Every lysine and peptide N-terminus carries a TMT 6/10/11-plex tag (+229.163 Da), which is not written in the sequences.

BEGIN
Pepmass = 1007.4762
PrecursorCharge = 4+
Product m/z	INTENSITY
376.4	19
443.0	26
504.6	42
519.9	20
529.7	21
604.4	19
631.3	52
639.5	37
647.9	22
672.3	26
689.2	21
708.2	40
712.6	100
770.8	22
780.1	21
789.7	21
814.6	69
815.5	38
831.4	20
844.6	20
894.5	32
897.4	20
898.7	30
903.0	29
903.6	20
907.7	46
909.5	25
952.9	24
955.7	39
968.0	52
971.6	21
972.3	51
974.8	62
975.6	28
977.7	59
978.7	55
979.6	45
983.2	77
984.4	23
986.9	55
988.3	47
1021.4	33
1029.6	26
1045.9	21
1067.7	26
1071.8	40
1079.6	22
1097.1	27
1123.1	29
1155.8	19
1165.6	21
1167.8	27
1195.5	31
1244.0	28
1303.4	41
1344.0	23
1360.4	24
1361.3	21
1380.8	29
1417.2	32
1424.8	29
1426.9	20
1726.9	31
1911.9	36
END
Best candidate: SQQLQHQQSENGSSANTS[Phospho]GQDQDTFEPRPSAK via the M+1 peak (prob. 25%); SQQLQHQQSENGSS[Phospho]ANTSGQDQDTFEPRPSAK via the M+1 peak (prob. 15%); SQQLQHQQSENGS[Phospho]SANTSGQDQDTFEPRPSAK via the M+1 peak (prob. 15%); SQQLQHQQSENGSSANT[Phospho]SGQDQDTFEPRPSAK via the M+1 peak (prob. 10%)
The peaks do not settle the modification site.
Fragment assignments (top candidate): 376.4 = y1; 631.3 = y4; 443.0 = y6^2; 689.2 = y10^2; 903.0 = y14^2; 1071.8 = y27^3; 814.6 = b5; 1079.6 = b7; 604.4 = b8^2; 647.9 = b9^2; 712.6 = b10^2; 977.7 = b16^2; 1167.8 = y20-H3PO4^2; 1424.8 = b24-H2O^2; 983.2 = precursor-H3PO4^4; 815.5 = b5 iso1

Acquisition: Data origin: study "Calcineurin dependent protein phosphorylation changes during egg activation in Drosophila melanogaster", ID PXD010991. Sample: Drosophila melanogaster. Conditions of this sample: material: mature oocytes and activated unfertilized eggs (mixed in TMT set); extract: global proteome (high-pH reversed-phase fractions combined); mixed conditions: control and calcineurin-perturbed germline, oocyte and activated egg. Peptides were produced with trypsin as the protease. The instrument in this experiment was Orbitrap Fusion. Fragment tolerance: 0.5 m/z.